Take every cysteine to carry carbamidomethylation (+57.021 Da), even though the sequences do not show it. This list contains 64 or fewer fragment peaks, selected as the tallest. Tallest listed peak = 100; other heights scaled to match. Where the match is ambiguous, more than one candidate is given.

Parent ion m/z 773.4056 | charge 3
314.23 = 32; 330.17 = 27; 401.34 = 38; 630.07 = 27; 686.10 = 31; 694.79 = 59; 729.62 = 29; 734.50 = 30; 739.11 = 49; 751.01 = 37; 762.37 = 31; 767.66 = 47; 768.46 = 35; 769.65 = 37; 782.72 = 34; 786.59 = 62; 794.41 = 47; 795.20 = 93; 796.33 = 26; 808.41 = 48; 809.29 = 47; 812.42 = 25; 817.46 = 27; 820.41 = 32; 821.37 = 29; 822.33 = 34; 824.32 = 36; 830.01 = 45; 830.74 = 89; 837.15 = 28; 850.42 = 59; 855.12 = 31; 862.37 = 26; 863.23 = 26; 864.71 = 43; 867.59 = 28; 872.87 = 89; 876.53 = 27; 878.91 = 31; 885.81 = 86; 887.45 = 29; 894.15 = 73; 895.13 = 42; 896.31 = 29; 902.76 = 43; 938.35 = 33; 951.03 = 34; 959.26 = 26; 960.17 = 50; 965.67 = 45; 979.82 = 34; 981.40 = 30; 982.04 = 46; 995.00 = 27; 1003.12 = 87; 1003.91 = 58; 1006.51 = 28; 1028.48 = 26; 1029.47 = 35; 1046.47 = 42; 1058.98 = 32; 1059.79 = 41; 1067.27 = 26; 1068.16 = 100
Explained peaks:
m/z 401.34: y3
m/z 729.62: y6
m/z 786.59: y7
m/z 1028.48: y9
m/z 630.07: y11++
m/z 694.79: y12++
m/z 751.01: y13++
m/z 794.41: y14++
m/z 830.01: y15++
m/z 894.15: y16++
m/z 1003.12: y18++
m/z 314.23: b3
m/z 959.26: y17++ or b18++
m/z 767.66: p-H2O+++
Possible identities:
#1 ALESMQASLETEAK[+43.0058]GKAELLR, moderate, 80%
Observed mass: 2317.195 Da

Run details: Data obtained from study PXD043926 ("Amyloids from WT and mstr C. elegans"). Species sampled: Caenorhabditis elegans. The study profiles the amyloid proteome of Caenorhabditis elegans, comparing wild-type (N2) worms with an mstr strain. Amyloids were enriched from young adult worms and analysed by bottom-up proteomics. Young adult worms homogenized in NP-40 lysis buffer, Benzonase-treated; insoluble pellet washed, amyloids recovered in water washes and salted out with 200 mM NaCl; trypsin and chymotrypsin digestion; Orbitrap Fusion Lumos LC-MS/MS. Experimental condition: strain: N2; genotype: wild type; material: whole worms; time: young adult; extract: amyloid enrichment (water-recovered, NaCl-precipitated insoluble fraction). The digestion used trypsin. Mass spectrometer: Orbitrap Fusion Lumos. Fragmentation method: HCD. The fragment scans are low resolution (about ±0.5 m/z).